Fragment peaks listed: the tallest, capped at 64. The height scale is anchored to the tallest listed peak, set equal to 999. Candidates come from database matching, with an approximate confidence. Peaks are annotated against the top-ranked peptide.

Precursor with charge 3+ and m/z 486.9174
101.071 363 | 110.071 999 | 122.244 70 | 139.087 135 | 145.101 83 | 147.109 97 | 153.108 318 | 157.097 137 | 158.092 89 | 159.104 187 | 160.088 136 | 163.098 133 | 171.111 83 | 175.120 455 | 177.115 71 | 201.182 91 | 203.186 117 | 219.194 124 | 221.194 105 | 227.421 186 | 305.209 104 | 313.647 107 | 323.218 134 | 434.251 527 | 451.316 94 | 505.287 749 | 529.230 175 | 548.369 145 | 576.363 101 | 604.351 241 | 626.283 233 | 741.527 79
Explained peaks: 175.120 is y1; 529.230 is y4; 626.283 is y5; 313.647 is y5²⁺; 434.251 is b1; 505.287 is b2; 604.351 is b3; 158.092 is y1-NH3; 576.363 is a3; 171.111 is int AV; 101.071 is imm. Q; 110.071 is imm. H
Match: [iTRAQ8plex]-EAVQTPC[Carbamidomethyl]GHR
Confidence in the match: near certain, 99%
Molecular formula: C53[13C]7H99N20[15N]O19S; Calculated mass: 1457.7352 Da; Precursor mass error: -3.3 ppm; Matched intensity: 62%; Bonds covered: 6 of 9; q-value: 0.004; Measured neutral mass: 1457.730 Da; Order not fixed by the main ion series: Q4-T5, C7-H9

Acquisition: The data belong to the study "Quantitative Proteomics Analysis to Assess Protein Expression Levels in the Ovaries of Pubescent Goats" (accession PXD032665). Sample: Capra hircus. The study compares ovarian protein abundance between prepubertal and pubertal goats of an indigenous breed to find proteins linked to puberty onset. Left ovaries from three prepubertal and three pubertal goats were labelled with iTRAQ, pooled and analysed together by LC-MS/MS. Experimental condition: strain: Anhui white goat; material: ovary; itraq mix: prepubertal and pubertal ovaries. The protease here was trypsin. MS instrument: Q Exactive HF.